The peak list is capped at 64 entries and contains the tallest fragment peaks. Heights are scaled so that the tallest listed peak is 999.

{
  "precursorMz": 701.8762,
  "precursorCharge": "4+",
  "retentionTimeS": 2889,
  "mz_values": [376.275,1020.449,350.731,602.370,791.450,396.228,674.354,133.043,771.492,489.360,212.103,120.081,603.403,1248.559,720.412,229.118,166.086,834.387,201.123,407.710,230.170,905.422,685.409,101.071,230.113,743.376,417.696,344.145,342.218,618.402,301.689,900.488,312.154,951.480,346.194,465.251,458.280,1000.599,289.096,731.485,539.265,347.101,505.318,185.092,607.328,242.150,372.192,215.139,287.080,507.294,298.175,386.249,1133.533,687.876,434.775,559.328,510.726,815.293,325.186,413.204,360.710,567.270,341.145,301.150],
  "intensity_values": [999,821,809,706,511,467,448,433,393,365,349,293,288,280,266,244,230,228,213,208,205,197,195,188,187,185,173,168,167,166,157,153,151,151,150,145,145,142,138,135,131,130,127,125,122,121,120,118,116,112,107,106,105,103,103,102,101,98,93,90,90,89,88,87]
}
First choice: [+229.1629]-LDTDC[+57.0215]ADIDLTTLQTQAPNIK[+229.1629] - 0.99
Calculated mass: 2803.4679 Da | Error: +2.8 ppm | Share of listed intensity explained: 48% | Residues whose order the peaks leave open: L1-D2, L10-Q14, T15-Q16
What each peak is:
immonium Q 101.071
immonium C(cam) 133.043
tag ion 230.170
TQA internal 301.150
PNI internal 325.186
y4-NH3(2+) 342.218
DID internal 344.145
DC[+57.0215]A internal 347.101
y4(2+) 350.731
y1 376.275
y5(2+) 386.249
b2 458.280
y2 489.360
b3 559.328
y3 603.403
b4 674.354
y5 771.492
b5 834.387
b6 905.422
y7 1000.599
b7 1020.449
b8 1133.533
b9 1248.559

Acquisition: Organism: Oceanidesulfovibrio marinus. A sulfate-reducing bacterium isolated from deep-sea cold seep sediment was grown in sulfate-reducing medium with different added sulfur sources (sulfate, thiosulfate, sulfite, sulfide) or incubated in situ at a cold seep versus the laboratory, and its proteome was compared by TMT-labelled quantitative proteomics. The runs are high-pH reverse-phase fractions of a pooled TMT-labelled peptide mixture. Sample details: run type: fraction series; strain: CS1; material: cells. Proteins were digested with trypsin. These are HCD spectra acquired on Q Exactive Plus.